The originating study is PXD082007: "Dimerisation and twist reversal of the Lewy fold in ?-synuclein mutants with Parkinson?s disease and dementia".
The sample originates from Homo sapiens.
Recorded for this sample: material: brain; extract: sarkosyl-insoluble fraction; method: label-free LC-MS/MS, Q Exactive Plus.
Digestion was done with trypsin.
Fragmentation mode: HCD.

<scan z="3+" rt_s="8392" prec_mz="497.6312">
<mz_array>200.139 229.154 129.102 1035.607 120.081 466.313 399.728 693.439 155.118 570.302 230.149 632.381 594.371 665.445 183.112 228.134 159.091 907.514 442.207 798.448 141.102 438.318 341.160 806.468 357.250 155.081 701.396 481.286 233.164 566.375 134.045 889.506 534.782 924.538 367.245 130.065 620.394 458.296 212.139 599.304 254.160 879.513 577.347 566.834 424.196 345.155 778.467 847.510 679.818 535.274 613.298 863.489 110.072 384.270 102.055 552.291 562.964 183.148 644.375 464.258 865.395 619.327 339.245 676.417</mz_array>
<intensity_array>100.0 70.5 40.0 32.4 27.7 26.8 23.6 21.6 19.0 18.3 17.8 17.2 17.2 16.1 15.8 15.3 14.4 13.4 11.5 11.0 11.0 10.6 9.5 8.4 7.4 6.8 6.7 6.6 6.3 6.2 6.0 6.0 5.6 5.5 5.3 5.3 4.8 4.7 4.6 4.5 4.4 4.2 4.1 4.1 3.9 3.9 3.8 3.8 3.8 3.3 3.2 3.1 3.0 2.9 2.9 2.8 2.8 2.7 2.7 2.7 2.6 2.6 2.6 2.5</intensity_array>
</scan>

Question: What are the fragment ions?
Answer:
229.154 y2+ +PI
357.250 y3+ +K
458.296 y4+ +T
644.375 y5+ +W
701.396 y6+ +G
798.448 y7+ +P
399.728 y7++
632.381 y11++
228.134 b2+ +NI
481.286 b4+ +PR
594.371 b5+ +L
693.439 b6+ +V
847.510 b8+ +PG
879.513 y8-H2O+
464.258 b4-NH3+
577.347 b5-NH3+
676.417 b6-NH3+
200.139 a2+
566.375 a5+
665.445 a6+
155.081 internal PG
212.139 internal TK-H2O
230.149 internal TK
254.160 internal PR
341.160 internal PGW
345.155 internal GWT
367.245 internal IPR
442.207 internal PGWT
466.313 internal PRLV
570.302 internal PGWTK
159.091 W immonium

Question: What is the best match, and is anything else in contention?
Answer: NIPRLVPGWTKPI
Confidence: 99%

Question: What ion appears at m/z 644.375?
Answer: The peak at m/z 644.375 is assigned to y5+, which represents the last 5 residues (WTKPI), charge 1+.

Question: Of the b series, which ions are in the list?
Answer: b2, b4, b5, b6 and b8.